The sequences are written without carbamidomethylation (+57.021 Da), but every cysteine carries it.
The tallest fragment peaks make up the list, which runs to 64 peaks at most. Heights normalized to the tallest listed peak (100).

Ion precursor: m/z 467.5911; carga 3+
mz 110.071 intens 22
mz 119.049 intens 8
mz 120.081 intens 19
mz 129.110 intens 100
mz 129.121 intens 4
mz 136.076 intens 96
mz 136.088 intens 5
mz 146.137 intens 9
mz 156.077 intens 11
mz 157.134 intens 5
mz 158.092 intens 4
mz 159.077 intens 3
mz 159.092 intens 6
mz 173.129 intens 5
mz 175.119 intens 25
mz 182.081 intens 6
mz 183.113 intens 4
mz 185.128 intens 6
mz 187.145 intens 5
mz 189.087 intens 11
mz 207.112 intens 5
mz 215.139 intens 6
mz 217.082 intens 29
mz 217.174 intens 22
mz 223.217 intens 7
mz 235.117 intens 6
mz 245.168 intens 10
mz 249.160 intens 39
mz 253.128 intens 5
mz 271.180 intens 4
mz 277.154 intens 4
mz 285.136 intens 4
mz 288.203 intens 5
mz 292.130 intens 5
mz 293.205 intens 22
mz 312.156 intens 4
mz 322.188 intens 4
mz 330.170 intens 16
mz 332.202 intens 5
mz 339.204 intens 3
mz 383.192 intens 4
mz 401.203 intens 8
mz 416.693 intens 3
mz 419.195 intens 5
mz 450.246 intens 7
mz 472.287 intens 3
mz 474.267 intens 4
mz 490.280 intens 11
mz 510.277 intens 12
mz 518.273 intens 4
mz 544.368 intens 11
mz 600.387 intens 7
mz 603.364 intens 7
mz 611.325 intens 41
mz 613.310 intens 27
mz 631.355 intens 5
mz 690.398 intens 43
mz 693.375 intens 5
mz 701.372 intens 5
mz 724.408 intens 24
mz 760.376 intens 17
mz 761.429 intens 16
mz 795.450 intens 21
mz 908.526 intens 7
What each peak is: immonium H at 110.071; immonium Y at 136.076; y1 at 156.077; y2-H2O at 235.117; a2 at 249.160; y2 at 253.128; b2 at 277.154; SELA internal at 401.203; ITTR internal at 472.287; y4 at 510.277; y5 at 611.325; y6 at 724.408; y7 at 795.450; y8 at 908.526
Candidate: YISELAITTRPH, probability 99%
Mods: none
Theoretical neutral mass: 1399.7460 Da
Precursor error: +3.9 ppm
Explained intensity: 35%
Termini: one end was not made by the enzyme
Residues whose order the peaks leave open: Y1-I2, S3-E4, T9-R10

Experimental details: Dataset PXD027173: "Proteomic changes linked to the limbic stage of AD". Sample organism: Homo sapiens. Sample conditions: material: brain tissue, entorhinal cortex; clinical group: Alzheimer's disease (Braak stage III-IV); extract: NAS-d3 chemical acetylation, unenriched peptides (global proteome and acetylome). Protease for the digest: trypsin. Spectra were acquired by HCD fragmentation; the instrument was Q Exactive HF.